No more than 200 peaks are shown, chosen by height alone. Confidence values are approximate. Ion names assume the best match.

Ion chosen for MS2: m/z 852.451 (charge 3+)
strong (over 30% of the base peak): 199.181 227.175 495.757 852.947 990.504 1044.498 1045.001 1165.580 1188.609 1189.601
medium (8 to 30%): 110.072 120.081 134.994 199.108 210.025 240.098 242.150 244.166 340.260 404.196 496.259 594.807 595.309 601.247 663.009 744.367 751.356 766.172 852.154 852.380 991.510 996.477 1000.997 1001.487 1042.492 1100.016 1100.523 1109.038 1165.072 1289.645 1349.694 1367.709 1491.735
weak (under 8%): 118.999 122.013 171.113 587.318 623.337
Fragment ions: {"244.166": "y2", "404.196": "y3", "990.504": "y8", "495.757": "y8^2+", "1188.609": "y10", "594.807": "y10^2+", "1289.645": "y11", "1491.735": "y13", "1000.997": "y18^2+", "1044.498": "y19^2+", "1165.072": "y21^2+", "227.175": "b2", "340.260": "b3", "1367.709": "b13", "1100.016": "y20-NH3^2+", "1349.694": "b13-H2O", "199.181": "a2", "171.113": "internal TP-CO", "199.108": "internal TP", "242.150": "internal IQ", "587.318": "internal PTQFL", "110.072": "H immonium", "120.081": "F immonium", "496.259": "y8^2+ isotope", "595.309": "y10^2+ isotope", "991.510": "y8 isotope", "1045.001": "y19^2+ isotope", "1100.523": "y20-NH3^2+ isotope", "1165.580": "y21^2+ isotope"}
Interpretation: LIIQSSN[Deamidated]GHITTTPTPTQFLC[Carbamidomethyl]PK
Certainty: probable
Alternative assignments: none found
Modified residues: deamidation on N7 and carbamidomethylation on C21
Monoisotopic mass: 2554.3101 Da
Explained intensity: 72%
Bond coverage: 10 of 22
Species: Homo sapiens
Neutral mass: 2554.331 Da
Stretches of unproven order: S6-I10, P14-T15, P16-L20, P22-K23

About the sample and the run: The sample derives from Homo sapiens. The protease here was trypsin. Fragmented using HCD.